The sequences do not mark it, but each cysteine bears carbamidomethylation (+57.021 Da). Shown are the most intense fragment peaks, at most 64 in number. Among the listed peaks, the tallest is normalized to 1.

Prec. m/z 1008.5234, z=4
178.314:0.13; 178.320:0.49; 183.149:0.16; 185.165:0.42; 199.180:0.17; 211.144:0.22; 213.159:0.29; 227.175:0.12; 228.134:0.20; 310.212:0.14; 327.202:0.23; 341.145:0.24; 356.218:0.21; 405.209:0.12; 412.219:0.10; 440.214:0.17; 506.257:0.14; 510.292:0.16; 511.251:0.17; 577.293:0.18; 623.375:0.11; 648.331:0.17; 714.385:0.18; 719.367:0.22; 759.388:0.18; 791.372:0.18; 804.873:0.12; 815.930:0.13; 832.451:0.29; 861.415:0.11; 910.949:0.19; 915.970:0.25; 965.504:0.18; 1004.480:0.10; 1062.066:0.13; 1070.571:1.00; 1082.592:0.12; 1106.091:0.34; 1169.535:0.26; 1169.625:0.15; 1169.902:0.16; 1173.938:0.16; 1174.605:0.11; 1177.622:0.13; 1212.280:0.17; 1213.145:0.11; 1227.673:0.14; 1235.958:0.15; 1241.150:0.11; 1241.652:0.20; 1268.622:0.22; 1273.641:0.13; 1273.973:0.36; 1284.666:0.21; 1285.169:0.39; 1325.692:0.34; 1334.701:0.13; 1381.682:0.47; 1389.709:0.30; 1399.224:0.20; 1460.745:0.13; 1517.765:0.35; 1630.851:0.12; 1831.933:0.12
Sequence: VLNADNAAYAHQLPENVAPLVAELGAGYSHILAAATSNGK
Confidence: high
Mods: none
Elemental formula: C178H280N50O57
Calculated monoisotopic mass: 4030.0548 Da
Error: +2.4 ppm
Bonds covered: 20 of 39
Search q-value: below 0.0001
Neutral mass: 4030.064 Da
Residues whose order the peaks leave open: V1-L2, A4-L13, P14-N16, P19-L20, A22-E23, G27-Y28, H30-I31, S37-K40
Explained peaks: 405.209 [y(4)]; 506.257 [y(5)]; 577.293 [y(6)]; 648.331 [y(7)]; 719.367 [y(8)]; 832.451 [y(9)]; 1082.592 [y(11)]; 1169.625 [y(12)]; 1389.709 [y(14)]; 1460.745 [y(15)]; 1517.765 [y(16)]; 759.388 [y(16)^2]; 1630.851 [y(17)]; 815.930 [y(17)^2]; 915.970 [y(19)^2]; 965.504 [y(20)^2]; 1070.571 [y(22)^2]; 1106.091 [y(23)^2]; 1325.692 [y(27)^2]; 1273.641 [y(38)^3]; 213.159 [b(2)]; 327.202 [b(3)]; 1381.682 [b(13)]; 861.415 [b(16)^2]; 910.949 [b(17)^2]; 1062.066 [y(22)-NH3^2]; 185.165 [a(2)]; 183.149 [internal LP-CO]; 199.180 [internal IL-CO]; 211.144 [internal LP]; 227.175 [internal IL]; 228.134 [internal LN]; 310.212 [internal PLV]; 341.145 [internal PEN]; 440.214 [internal PENV]; 510.292 [internal PLVAE]; 511.251 [internal PENVA]; 623.375 [internal PLVAEL]; 1273.973 [y(38)^3 M+1]

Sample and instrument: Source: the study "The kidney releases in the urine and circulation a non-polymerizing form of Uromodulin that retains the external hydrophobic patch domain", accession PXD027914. Sample details: organism: Homo sapiens; method: Orbitrap Fusion Lumos, trypsin digest, EThcD. Proteins were digested with trypsin. Fragmentation was carried out by HCD.